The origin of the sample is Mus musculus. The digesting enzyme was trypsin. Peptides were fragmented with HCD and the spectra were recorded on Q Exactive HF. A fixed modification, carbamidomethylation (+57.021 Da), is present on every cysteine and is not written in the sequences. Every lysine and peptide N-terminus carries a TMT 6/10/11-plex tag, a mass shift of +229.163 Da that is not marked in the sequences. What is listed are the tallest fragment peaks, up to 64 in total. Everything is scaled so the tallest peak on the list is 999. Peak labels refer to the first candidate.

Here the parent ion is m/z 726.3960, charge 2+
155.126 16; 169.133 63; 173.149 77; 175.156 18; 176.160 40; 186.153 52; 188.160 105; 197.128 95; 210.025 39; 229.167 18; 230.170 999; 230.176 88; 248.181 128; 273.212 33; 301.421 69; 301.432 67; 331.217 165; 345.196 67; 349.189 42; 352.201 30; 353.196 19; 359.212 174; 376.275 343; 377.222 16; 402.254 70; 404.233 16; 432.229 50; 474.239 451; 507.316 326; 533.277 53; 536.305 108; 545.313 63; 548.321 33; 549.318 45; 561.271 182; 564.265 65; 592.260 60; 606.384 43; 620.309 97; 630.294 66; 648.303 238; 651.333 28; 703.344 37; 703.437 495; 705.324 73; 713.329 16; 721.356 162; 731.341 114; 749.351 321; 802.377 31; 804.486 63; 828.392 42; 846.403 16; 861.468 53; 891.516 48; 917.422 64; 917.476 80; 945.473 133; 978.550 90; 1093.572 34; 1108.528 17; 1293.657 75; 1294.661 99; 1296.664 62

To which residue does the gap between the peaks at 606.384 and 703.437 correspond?
The match is proline (P): gap 97.053, residue mass 97.053.

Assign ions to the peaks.
376.275 -> y1; 507.316 -> y2; 606.384 -> y3; 703.437 -> y4; 804.486 -> y5; 891.516 -> y6; 978.550 -> y7; 1093.572 -> y8; 359.212 -> b1; 474.239 -> b2; 561.271 -> b3; 648.303 -> b4; 749.351 -> b5; 846.403 -> b6; 945.473 -> b7; 630.294 -> b4-H2O; 731.341 -> b5-H2O; 828.392 -> b6-H2O; 331.217 -> a1; 533.277 -> a3; 620.309 -> a4; 721.356 -> a5; 917.476 -> a7; 169.133 -> int PV-CO; 197.128 -> int PV; 230.170 -> whole tag

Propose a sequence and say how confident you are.
EDSSTPVMK
Match confidence: 99%
Probable second peptide in the scan: DSCPLDCK, charge 2, m/z 726.87; its peaks: 432.229 -> b2; 536.305 -> y2; 592.260 -> b3; 651.333 -> y3; 861.468 -> y5; 917.422 -> b6; 1108.528 -> y7